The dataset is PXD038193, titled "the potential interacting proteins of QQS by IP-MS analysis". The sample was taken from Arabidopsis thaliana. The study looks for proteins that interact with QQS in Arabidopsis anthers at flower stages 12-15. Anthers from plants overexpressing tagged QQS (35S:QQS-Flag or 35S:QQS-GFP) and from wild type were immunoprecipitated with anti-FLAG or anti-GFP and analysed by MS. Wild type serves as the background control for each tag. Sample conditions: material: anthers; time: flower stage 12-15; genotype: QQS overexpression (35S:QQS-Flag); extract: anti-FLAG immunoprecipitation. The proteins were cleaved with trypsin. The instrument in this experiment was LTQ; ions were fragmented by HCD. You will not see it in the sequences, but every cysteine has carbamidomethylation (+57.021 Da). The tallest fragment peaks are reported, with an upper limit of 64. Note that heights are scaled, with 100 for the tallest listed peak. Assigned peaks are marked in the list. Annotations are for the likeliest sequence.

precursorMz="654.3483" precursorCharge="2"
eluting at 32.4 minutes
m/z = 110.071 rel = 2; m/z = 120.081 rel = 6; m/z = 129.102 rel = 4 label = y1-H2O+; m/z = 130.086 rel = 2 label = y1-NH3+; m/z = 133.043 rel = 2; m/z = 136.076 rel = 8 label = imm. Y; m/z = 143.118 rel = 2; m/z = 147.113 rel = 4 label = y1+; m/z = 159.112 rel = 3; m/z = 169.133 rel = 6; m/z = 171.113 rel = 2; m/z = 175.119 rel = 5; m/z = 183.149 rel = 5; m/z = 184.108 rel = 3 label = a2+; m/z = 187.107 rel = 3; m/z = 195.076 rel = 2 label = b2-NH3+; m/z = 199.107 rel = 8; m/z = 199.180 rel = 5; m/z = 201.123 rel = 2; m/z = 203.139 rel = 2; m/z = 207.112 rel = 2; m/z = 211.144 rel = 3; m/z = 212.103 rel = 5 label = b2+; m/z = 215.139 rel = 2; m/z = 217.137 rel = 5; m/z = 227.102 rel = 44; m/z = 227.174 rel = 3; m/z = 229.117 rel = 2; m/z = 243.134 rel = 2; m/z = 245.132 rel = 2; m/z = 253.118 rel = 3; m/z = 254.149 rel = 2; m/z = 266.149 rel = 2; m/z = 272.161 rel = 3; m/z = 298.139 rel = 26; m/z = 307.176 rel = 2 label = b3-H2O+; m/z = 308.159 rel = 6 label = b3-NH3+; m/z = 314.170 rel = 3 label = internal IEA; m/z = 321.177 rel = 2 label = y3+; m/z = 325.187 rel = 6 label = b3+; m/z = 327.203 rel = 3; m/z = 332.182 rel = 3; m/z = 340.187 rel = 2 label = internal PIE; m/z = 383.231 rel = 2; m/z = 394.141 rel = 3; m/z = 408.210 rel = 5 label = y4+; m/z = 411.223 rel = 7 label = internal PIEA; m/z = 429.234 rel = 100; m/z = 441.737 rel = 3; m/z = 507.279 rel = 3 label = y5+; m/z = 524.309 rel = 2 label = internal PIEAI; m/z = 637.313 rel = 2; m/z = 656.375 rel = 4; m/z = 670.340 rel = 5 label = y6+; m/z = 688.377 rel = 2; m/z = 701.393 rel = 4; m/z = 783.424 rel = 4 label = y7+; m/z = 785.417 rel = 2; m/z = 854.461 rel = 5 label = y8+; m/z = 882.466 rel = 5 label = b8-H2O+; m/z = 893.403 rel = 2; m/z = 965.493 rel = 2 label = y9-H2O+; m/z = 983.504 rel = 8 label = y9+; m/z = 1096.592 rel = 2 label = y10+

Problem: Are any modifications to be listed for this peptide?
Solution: No modifications to list.

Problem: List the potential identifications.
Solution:
1. NPIEAIYVSSSK [99%]